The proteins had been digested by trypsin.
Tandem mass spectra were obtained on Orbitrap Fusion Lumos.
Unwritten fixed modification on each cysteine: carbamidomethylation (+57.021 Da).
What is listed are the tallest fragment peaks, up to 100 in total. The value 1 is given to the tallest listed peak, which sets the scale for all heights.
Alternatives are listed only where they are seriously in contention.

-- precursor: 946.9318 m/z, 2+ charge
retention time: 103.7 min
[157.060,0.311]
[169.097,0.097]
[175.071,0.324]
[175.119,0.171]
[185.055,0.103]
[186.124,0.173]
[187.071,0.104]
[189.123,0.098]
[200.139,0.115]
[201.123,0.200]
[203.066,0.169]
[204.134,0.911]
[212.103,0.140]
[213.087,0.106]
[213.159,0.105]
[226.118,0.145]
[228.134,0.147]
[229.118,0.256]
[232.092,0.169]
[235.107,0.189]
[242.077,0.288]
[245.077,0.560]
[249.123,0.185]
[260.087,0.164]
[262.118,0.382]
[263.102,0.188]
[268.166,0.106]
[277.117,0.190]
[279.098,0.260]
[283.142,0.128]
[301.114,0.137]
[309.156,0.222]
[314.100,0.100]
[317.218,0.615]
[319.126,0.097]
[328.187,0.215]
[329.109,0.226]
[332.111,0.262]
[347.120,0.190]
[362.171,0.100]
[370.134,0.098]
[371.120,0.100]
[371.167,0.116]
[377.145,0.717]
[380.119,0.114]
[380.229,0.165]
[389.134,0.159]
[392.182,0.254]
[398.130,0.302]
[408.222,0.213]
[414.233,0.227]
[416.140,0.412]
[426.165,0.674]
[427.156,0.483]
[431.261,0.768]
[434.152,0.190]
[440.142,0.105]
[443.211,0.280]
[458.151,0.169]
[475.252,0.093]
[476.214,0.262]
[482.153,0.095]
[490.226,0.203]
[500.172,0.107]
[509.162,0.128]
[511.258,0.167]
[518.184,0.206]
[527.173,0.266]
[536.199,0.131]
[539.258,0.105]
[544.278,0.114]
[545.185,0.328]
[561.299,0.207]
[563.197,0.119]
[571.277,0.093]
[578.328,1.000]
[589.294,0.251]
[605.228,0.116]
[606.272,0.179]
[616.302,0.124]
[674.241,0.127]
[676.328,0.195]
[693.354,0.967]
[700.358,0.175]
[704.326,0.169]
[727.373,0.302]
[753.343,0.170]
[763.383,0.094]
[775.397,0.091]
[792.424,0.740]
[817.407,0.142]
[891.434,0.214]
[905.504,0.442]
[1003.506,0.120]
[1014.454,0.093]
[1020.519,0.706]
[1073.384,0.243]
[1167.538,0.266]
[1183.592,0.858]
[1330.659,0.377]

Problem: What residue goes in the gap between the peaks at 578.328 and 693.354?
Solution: The spacing of 115.026 matches aspartate (D), whose residue mass is 115.027.

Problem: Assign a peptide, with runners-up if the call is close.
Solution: SSGSDEFYDIVDFNIGK
Confidence in the match: 0.99

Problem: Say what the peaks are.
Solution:
mz,ion
578.33,y5
693.35,y6
204.13,y2
1183.59,y10
431.26,y4
792.42,y7
377.15,DFN internal
1020.52,y9
426.17,FYD internal
317.22,y3
245.08,DE internal
905.50,y8
416.14,b5-H2O
262.12,FN internal
1330.66,y11
545.19,b6-H2O
175.07,b2
157.06,b2-H2O
242.08,GSD-H2O internal
443.21,DIVD internal
332.11,SDE internal
476.21,VDFN internal
279.10,YD internal
229.12,DI internal
392.18,YDI internal
414.23,y4-NH3
328.19,DIV internal
561.30,y5-NH3
490.23,DFNI internal
201.12,DI-CO internal
676.33,y6-NH3
277.12,EF internal
347.12,SGSD internal
434.15,b5
235.11,DF-CO internal
263.10,DF internal
249.12,EF-CO internal
186.12,y2-H2O
232.09,b3
203.07,SD internal
260.09,GSD internal
228.13,NI internal
301.11,b4-H2O
1003.51,y9-NH3
563.20,b6
200.14,NI-CO internal
213.16,IV internal
185.06,SD-H2O internal
362.17,VDF internal
319.13,b4
475.25,IVDF internal
775.40,y7-NH3

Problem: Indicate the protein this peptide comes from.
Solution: DM10 domain-containing protein (g.39569, A0A1B6EXX9, Cuerna arida), residues 144 to 160 (not unique: other genes encoding it, 2).

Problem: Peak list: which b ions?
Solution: b2, b3, b4, b5 and b6.

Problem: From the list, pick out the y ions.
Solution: y2, y3, y4, y5, y6, y7, y8, y9, y10 and y11.

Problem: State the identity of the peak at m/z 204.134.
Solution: For m/z 204.134, the assignment is y2: the last 2 residues (GK), charge 1+.